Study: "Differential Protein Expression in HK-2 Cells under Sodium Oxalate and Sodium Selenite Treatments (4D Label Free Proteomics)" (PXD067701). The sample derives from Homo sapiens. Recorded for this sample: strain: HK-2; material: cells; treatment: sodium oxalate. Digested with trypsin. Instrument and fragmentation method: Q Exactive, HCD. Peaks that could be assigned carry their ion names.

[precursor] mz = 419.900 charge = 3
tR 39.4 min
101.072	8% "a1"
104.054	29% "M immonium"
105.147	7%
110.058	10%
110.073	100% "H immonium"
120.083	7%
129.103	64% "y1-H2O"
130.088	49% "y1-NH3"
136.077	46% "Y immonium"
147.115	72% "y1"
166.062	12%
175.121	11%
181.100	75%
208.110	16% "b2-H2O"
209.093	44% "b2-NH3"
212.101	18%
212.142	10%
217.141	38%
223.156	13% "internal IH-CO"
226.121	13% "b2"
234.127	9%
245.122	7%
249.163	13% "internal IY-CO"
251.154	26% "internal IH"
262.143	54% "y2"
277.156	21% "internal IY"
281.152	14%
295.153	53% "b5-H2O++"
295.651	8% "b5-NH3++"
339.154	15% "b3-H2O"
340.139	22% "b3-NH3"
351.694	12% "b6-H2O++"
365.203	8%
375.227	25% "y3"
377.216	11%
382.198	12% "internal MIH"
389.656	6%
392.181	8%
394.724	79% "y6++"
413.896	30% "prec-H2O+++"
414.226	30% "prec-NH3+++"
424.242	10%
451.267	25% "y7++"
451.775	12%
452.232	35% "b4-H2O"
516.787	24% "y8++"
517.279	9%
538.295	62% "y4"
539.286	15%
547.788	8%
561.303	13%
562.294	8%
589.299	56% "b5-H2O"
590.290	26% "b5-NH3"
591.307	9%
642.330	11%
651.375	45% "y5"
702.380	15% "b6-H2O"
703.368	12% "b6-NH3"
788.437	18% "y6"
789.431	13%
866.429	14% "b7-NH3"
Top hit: QPMIHIYLDK, high, 99%
Modified residues: none
Explained intensity: 77%
Protein: RNA-binding protein EWS (EWSR1, Q01844)
Residues: 395-404
Taxon: Homo sapiens
Observed mass: 1256.678 Da
Termini: one end was not made by the enzyme